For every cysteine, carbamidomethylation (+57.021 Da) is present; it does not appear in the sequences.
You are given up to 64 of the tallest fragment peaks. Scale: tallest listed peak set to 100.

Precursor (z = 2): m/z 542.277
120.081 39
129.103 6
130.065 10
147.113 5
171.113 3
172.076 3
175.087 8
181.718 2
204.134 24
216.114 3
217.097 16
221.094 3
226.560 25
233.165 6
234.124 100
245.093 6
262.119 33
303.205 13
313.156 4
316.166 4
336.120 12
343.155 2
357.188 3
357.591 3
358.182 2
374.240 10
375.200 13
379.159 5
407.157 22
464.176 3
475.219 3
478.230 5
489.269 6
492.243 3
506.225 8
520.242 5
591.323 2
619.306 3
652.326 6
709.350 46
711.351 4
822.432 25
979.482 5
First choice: NFIGYDAVGK
Match confidence: 99%
Calculated monoisotopic mass: 1082.5397 Da
Matched intensity: 74%
Bond coverage: 8 of 9
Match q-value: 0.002
Protein match: Peptide/nickel transport system substrate-binding protein (SAMN02745226_00411, A0A1M7S0N2)
Position in protein: 20-29
Taxon: Fervidobacterium gondwanense
Measured neutral mass: 1082.539 Da
Order not shown by the fragments: N1-F2
Fragment assignments: 147.113: y1, 204.134: y2, 303.205: y3, 374.240: y4, 489.269: y5, 652.326: y6, 709.350: y7, 822.432: y8, 262.119: b2, 375.200: b3, 129.103: y1-H2O, 245.093: b2-NH3, 357.188: b3-H2O, 358.182: b3-NH3, 234.124: a2, 171.113: internal-IG, 221.094: internal-GY, 336.120: internal-GYD, 407.157: internal-GYDA, 120.081: F immonium

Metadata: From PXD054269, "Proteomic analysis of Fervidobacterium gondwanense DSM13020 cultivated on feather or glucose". Species sampled: Fervidobacterium gondwanense DSM 13020. Recorded for this sample: strain: DSM 13020; genome: CP126501. The digest was prepared with trypsin. The spectra were recorded on Orbitrap Exploris 480.